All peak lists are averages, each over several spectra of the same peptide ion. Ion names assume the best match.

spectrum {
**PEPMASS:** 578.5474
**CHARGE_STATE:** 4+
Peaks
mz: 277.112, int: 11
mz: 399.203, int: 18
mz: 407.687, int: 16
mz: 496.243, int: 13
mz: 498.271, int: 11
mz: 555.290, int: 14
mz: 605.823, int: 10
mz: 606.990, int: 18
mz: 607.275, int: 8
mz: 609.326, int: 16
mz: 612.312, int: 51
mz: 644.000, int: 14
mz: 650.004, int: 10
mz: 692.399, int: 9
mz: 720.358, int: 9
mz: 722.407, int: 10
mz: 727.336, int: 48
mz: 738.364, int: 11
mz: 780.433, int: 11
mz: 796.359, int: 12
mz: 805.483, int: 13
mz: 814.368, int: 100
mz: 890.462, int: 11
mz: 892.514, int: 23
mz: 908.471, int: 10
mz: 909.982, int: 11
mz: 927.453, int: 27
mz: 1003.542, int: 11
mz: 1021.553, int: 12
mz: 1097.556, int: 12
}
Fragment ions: y(3) +HSR at 399.203; y(4) +V at 498.271; y(5) +G at 555.290; y(6) +G at 612.312; y(7) +D at 727.336; y(8) +S at 814.368; y(8)^2+ at 407.687; y(9) +L at 927.453; y(11) +GL at 1097.556; y(12)^2+ +I at 605.823; y(18)^2+ at 909.982; y(18)^3+ at 606.990; y(19)^3+ +E at 650.004; y(8)-H2O at 796.359; FE internal at 277.112
Match: ESFESGTLHLIGLLSDGGVHSR [secure]
Chemical formula: C100H159N29O34 | Bonds covered: 11 of 21 | Protein match: 2,3-bisphosphoglycerate-independent phosphoglycerate mutase (P30792) | Location: 121-142 | Taxon: Zea mays

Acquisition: Organism(s): Zea mays. These are CID spectra.